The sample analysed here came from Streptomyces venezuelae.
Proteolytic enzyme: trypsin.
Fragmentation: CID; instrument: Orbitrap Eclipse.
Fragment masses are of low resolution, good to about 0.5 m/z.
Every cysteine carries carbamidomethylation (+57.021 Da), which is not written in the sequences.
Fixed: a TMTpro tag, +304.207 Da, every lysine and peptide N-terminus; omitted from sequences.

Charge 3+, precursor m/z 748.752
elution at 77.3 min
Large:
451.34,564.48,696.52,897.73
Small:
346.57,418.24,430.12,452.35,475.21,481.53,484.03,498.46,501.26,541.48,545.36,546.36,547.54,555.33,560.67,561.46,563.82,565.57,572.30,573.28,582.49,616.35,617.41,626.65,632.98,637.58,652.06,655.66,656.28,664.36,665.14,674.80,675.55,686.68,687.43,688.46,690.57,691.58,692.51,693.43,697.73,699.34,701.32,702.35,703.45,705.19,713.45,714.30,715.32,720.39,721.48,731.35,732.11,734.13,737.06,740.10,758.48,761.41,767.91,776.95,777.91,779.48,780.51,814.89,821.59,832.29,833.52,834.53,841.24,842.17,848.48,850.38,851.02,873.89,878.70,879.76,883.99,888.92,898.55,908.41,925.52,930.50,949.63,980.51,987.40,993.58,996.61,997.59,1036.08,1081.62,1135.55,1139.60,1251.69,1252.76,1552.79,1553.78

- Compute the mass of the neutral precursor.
  Using (m/z − 1.00728) × 3, the mass is 2243.234 Da.

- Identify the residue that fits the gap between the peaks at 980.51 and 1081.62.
  Peak-to-peak difference 101.11; matches threonine (T), residue mass 101.05.

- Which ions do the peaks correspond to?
  451.34 y(1), 564.48 y(2), 692.51 y(3), 821.59 y(4), 878.70 y(5), 993.58 y(6), 582.49 y(8)++, 632.98 y(9)++, 850.38 y(13)++, 980.51 b(7), 1081.62 b(8), 1251.69 b(10), 1552.79 b(13), 897.73 b(15)++, 841.24 b(14)++ or y(13)-H2O++, 888.92 b(15)-H2O++ or b(15)-NH3++, 452.35 y(1) iso1, 565.57 y(2) iso1, 693.43 y(3) iso1, 1252.76 b(10) iso1, 1553.78 b(13) iso1

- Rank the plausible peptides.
  LGAEGTFTGLDGEQIK (confidence 99%)

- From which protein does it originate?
  Multifunctional 2-oxoglutarate metabolism enzyme (kgd, A0A5P2D571), residues 668 to 683.

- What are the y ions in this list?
  y1, y2, y3, y4, y5, y6, y8, y9 and y13.

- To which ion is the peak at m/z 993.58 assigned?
  The ion at m/z 993.58 is y(6), corresponding to the last 6 residues (DGEQIK), charge 1+.

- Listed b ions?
  b7, b8, b10, b13 and b15.